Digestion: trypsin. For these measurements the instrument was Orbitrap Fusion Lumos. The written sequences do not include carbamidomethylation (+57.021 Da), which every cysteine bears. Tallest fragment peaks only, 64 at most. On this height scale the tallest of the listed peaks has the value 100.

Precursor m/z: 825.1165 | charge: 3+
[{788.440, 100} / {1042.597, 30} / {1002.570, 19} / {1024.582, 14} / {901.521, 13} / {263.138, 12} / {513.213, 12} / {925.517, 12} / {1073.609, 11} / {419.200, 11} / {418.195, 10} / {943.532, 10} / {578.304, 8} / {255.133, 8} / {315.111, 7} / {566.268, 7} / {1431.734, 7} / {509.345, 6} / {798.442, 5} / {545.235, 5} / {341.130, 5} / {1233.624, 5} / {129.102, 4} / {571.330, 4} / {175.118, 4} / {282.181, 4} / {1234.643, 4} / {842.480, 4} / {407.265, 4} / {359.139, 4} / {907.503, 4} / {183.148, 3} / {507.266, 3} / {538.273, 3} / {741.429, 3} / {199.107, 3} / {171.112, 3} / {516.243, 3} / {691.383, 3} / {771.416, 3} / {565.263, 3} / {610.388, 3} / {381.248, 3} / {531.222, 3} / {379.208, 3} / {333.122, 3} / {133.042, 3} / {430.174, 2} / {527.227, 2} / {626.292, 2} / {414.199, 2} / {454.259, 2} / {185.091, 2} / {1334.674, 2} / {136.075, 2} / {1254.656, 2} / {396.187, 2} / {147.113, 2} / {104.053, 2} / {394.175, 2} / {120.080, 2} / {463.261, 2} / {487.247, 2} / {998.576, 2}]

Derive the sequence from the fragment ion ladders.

The precursor, m/z 825.1165 with charge state 3+, has neutral mass 2472.328 Da.

For the y series, read from the C-terminus and start from water plus a proton (19.018):
y1 175.118: +156.100 = R
y3 379.208: +204.090 = a gap that may be F + G (this step gives no order)
y4 507.266: +128.058 = Q
y5 578.304: +71.038 = A
y6 691.383: +113.079 = L/I
y7 788.440: +97.057 = P
y8 901.521: +113.081 = L/I
y9 1002.570: +101.049 = T
y10 1073.609: +71.039 = A
y11 1233.624: +160.015 = C(+57.02)
y12 1334.674: +101.050 = T
y13 1431.734: +97.060 = P
Intact peptide (MH+) less the final y ion: 1041.60 = a stretch of undetermined residues

b ions read from the N-terminal end; the starting point is a proton (1.007):
b ion 509.345: +508.338 = a stretch of undetermined residues
b ion 610.388: +101.043 = T
b ion 741.429: +131.041 = M
b ion 842.480: +101.051 = T
b ion 943.532: +101.052 = T
b ion 1042.597: +99.065 = V

So far the sequence reads (508.338 Da)TMTTVPTCATLPLAQ(204.090 Da)R, with masses in place of the unread parts. Read L as L or I.

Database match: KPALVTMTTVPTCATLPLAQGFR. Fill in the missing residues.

508.338: KPALV, 508.337 by calculation
204.090: GF, 204.090 by calculation
Whole peptide: calculated 2472.323 Da, measured 2472.328.

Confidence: 99%
Peak identities: 175.118 [y1], 379.208 [y3], 507.266 [y4], 578.304 [y5], 691.383 [y6], 788.440 [y7], 901.521 [y8], 1002.570 [y9], 1073.609 [y10], 1233.624 [y11], 1334.674 [y12], 1431.734 [y13], 509.345 [b5], 610.388 [b6], 741.429 [b7], 842.480 [b8], 943.532 [b9], 1042.597 [b10], 771.416 [y7-17], 925.517 [b9-18], 463.261 [b9-18^2+], 1024.582 [b10-18], 171.112 [PT-28 internal], 199.107 [PT internal], 282.181 [PAL internal], 315.111 [TCA-18 internal], 333.122 [TCA internal], 341.130 [PTC-18 internal], 359.139 [PTC internal], 381.248 [PALV internal], 430.174 [PTCA internal], 531.222 [PTCAT internal], 104.053 [Imm-M], 120.080 [Imm-F], 133.042 [Imm-C(cam)]